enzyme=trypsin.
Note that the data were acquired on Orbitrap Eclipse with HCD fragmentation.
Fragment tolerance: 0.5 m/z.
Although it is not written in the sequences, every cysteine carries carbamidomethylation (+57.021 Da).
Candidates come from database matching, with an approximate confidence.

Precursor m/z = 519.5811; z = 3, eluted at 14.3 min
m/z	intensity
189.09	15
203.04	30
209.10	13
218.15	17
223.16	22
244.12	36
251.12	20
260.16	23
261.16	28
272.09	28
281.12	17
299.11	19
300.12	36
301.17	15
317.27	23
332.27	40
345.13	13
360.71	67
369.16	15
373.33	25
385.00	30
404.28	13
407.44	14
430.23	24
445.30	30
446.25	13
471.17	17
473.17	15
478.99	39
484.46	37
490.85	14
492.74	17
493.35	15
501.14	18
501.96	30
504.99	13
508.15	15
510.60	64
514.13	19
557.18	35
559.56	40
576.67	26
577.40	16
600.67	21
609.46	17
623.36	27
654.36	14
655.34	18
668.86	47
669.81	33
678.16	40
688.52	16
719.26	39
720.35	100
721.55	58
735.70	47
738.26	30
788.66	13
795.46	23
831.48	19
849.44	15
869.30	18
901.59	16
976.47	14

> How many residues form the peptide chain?
14 residues.

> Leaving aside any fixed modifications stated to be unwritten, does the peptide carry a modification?
No modification to report.

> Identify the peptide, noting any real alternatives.
1) SDQLHSSNENLANK: 99%

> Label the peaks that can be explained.
261.16 (y2), 332.27 (y3), 445.30 (y4), 688.52 (y6), 976.47 (y9), 678.16 (y12++), 735.70 (y13++), 203.04 (b2), 869.30 (b8), 369.16 (b7-H2O++), 490.85 (b9-H2O++ or y13+++), 557.18 (y10++ or b10++)

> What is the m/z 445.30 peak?
m/z 445.30 corresponds to y4, i.e. the last 4 residues (LANK), charge 1+.

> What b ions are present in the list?
b2 and b8.

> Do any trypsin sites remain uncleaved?
Count: 0.